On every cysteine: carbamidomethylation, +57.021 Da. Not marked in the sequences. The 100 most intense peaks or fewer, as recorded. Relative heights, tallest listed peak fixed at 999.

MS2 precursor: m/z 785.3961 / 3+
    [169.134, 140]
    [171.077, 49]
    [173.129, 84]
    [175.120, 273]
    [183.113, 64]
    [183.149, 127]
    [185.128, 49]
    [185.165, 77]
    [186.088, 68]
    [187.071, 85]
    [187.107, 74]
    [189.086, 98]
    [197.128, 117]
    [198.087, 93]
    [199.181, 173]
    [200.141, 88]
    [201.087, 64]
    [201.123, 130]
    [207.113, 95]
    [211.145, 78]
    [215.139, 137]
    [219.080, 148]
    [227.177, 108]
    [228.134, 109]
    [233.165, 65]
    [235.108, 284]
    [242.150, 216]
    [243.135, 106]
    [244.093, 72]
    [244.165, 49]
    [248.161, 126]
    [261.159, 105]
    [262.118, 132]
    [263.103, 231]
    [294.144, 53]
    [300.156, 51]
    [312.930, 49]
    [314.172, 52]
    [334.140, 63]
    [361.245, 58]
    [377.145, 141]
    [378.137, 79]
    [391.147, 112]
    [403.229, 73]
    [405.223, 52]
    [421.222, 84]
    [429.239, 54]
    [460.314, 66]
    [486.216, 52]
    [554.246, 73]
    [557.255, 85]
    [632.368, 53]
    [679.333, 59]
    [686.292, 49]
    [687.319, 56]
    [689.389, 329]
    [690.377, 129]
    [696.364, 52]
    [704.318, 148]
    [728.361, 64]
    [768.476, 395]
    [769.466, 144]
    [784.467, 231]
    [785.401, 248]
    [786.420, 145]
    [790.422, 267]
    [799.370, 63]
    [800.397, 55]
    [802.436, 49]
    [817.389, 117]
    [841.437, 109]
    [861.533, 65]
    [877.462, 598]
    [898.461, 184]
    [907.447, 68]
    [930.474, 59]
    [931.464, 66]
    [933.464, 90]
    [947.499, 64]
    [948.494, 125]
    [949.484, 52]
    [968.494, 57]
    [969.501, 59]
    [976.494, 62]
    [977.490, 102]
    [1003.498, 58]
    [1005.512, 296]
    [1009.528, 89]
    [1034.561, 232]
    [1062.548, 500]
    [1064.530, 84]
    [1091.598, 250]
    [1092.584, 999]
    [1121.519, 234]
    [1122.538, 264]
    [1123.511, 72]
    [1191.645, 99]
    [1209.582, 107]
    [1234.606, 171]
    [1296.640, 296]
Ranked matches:
1. STSDLAELLQSFGGASTGGDVLTK, 99%
Modifications: none
Error: +0.7 ppm
Intensity explained: 29%
Backbone bonds with an ion: 16 of 23
Protein's organism: Danio rerio
Precursor neutral mass: 2353.166 Da
Stretches of unproven order: S1-T2, S3-D4, L5-E7, S11-F12, G19-D20, T23-K24
Labelled peaks: {"877.462": "y9+", "1062.548": "y12+", "689.389": "y7+", "1005.512": "y11+", "1296.640": "y14+", "790.422": "y8+", "704.318": "b7+", "262.118": "internal-FGG", "248.161": "y2+", "948.494": "y10+", "817.389": "b8+", "391.147": "b4+", "189.086": "b2+", "557.255": "b6-H2O+", "186.088": "internal-GGA", "460.314": "y4+", "931.464": "y10-NH3+", "799.370": "b8-H2O+", "930.474": "b9+", "361.245": "y3+", "632.368": "y6+", "314.172": "internal-LAE", "486.216": "b5-H2O+", "300.156": "internal-DLA", "686.292": "b7-H2O+", "171.077": "b2-H2O+"}

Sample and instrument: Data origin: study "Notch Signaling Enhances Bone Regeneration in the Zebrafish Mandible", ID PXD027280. The origin of the sample is Danio rerio. Conditions of this sample: material: regenerating mandible tissue. Cleaved with trypsin. MS/MS acquired on Q Exactive HF. Processing: isotope clusters collapsed and converted to charge 1; other peaks left as measured.